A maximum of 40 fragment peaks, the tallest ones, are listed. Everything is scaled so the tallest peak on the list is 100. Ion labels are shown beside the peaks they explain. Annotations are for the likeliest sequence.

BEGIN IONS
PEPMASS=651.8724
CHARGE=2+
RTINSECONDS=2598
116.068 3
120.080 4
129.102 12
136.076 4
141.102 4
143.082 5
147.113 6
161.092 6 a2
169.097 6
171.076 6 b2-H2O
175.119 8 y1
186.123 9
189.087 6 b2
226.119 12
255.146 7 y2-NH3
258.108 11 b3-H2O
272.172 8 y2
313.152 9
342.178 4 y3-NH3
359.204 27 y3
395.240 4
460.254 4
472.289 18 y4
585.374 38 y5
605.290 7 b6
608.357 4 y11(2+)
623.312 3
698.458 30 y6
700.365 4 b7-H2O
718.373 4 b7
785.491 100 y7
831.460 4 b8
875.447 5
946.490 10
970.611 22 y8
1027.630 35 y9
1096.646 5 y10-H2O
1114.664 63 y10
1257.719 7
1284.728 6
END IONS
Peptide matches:
#1 STSGK[Carbamidomethyl]SILISPR 90%
Formula: C55H99N17O19 | Calculated monoisotopic mass: 1301.7303 Da | Explained intensity: 78% | Observed mass: 1301.730 Da | Residues the ladder does not order: none

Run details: The sample: organism: Cuerna striata; material: spermatostyles (pooled from several males); extract: SDS-PAGE gel slice, in-gel tryptic digest; fraction: gel slice 2. The enzyme used for digestion was trypsin. Run on Orbitrap Fusion Lumos.